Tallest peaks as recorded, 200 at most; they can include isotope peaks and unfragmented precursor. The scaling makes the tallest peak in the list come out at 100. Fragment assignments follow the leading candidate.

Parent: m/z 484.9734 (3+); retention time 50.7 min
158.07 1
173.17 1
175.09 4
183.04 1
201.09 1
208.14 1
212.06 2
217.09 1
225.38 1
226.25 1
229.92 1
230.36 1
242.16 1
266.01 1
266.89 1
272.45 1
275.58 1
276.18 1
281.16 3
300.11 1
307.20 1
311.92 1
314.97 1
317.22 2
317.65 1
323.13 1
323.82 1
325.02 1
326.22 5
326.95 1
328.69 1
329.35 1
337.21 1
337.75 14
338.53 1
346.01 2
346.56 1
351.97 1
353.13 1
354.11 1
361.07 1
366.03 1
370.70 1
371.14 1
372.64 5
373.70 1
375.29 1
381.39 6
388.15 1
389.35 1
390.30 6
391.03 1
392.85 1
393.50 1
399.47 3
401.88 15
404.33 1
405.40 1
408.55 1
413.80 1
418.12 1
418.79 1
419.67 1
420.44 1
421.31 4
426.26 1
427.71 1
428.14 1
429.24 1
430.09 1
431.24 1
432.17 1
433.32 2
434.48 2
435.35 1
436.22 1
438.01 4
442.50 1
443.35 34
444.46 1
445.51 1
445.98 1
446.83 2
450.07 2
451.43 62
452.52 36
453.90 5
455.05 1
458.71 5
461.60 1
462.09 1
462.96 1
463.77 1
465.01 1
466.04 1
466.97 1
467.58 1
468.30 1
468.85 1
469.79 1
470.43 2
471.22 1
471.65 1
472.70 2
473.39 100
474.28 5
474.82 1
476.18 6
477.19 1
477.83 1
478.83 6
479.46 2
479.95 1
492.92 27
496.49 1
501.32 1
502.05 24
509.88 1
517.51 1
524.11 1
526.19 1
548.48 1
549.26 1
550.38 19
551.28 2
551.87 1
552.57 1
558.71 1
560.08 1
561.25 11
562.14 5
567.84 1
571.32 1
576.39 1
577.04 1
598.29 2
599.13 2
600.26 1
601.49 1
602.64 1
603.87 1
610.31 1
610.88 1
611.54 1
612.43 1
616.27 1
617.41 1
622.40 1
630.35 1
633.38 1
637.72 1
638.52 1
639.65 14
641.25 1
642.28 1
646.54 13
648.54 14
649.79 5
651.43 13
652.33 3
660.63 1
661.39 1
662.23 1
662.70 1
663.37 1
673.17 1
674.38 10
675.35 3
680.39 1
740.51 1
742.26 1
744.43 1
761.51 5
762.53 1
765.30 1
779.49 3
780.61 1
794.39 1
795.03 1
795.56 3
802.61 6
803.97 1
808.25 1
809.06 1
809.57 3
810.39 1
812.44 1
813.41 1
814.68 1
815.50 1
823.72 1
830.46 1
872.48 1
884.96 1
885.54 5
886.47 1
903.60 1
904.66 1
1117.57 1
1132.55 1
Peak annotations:
326.22	y3^2
337.75	b3^2
381.39	y4-H2O^2
390.30	y4^2
401.88	b4^2
443.35	b5-H2O^2
451.43	y1
492.92	b6-H2O^2
502.05	b6^2 or y6-H2O^2
550.38	y2
551.28	y2 isotope
561.25	b2
562.14	b2 isotope
646.54	a3
651.43	y3
652.33	y3 isotope
674.38	b3
675.35	b3 isotope
761.51	y4-H2O
762.53	y4-H2O isotope
779.49	y4
780.61	y4 isotope
802.61	b4
885.54	b5-H2O
886.47	b5-H2O isotope
Sequence: (tmtpro)-QQLQTVK(tmtpro)
Assignment confidence: secure
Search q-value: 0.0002; Protein: Calcium-dependent secretion activator 1 (Cadps, Q80TJ1); Position in protein: 149-155; Taxon: Mus musculus; Measured neutral mass: 1451.898 Da; Residues the ladder does not order: Q1-Q2

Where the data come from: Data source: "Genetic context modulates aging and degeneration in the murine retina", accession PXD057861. Species of origin: Mus musculus. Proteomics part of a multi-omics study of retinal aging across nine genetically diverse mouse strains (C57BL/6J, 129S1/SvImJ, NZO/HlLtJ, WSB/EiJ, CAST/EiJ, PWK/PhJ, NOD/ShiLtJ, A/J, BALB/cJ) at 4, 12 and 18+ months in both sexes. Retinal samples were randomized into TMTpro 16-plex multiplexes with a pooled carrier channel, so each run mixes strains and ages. Sample details: material: retina; mixed conditions: nine mouse strains at 4, 12 and 18 months, both sexes, plus pooled carrier channel. Digestion enzyme: trypsin. MS instrument: Orbitrap Eclipse | fragmentation: CID. Fragment masses are of low resolution, good to about 0.5 m/z.